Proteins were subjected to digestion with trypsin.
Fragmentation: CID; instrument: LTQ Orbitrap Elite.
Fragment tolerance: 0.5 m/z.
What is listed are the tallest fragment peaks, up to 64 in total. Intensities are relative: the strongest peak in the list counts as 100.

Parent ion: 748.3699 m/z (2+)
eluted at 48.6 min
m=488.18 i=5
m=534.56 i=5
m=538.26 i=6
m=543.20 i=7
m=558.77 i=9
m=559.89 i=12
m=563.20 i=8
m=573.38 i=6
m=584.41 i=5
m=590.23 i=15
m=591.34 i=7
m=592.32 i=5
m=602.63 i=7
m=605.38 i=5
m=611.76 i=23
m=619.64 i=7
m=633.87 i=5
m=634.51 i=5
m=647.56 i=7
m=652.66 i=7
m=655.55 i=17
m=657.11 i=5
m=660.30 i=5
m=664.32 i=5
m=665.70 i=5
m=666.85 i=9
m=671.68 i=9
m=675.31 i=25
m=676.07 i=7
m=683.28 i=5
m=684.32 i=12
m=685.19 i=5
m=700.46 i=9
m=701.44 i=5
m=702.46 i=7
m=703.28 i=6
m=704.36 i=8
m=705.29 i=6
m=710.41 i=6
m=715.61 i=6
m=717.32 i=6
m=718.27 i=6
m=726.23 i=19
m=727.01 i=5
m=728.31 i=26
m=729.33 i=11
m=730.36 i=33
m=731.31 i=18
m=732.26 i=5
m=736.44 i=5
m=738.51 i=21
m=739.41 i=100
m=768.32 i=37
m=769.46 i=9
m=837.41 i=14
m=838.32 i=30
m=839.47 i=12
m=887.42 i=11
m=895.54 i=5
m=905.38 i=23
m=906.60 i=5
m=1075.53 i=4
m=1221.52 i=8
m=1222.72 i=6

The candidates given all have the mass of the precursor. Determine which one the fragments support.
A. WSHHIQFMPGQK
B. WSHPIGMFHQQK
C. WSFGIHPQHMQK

Option: C; peptide: WSFGIHPQHMQK.

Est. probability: 0.99
Peak labels: 538.26 = y9++ | 543.20 = y4+ | 563.20 = a5+ | 573.38 = b5-H2O+ | 611.76 = y10++ or b10++ | 655.55 = y11++ | 675.31 = b11++ | 728.31 = b6+ | 729.33 = b6+ iso1 | 739.41 = precursor-H2O++ | 768.32 = y6+ | 769.46 = y6+ iso1 | 887.42 = y7-H2O+ | 905.38 = y7+ | 1075.53 = y9+ | 1221.52 = b10+